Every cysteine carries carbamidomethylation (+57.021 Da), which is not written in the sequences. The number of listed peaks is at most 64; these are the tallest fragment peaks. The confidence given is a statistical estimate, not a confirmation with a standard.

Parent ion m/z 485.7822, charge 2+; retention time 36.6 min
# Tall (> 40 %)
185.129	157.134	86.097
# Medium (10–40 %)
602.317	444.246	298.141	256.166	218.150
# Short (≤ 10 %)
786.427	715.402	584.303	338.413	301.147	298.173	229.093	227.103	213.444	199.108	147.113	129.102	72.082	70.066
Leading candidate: LAAIGTPEAK 0.99
Modified residues: none | Formula: C43H75N11O14 | Cleavages seen: 6 of 9 | Observed mass: 969.550 Da | Order not shown by the fragments: L1-A2, G5-T6, P7-E8
Peak assignments: {"86.097": "L/I immonium", "157.134": "a(2)", "185.129": "b(2)", "444.246": "y(4)", "256.166": "b(3)", "218.150": "y(2)", "602.317": "y(6)", "298.141": "PEA internal", "227.103": "PE internal", "584.303": "y(6)-H2O", "70.066": "P immonium", "199.108": "TP internal", "129.102": "y(1)-H2O", "715.402": "y(7)", "147.113": "y(1)"}

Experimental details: Taxonomy: Microbacterium sp. LEw-1055. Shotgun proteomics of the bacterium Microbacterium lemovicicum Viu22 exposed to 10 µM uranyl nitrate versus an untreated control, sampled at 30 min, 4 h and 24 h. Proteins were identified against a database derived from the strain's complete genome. Experimental condition: strain: Viu22. Digestion: trypsin. Instrument = Q Exactive HF.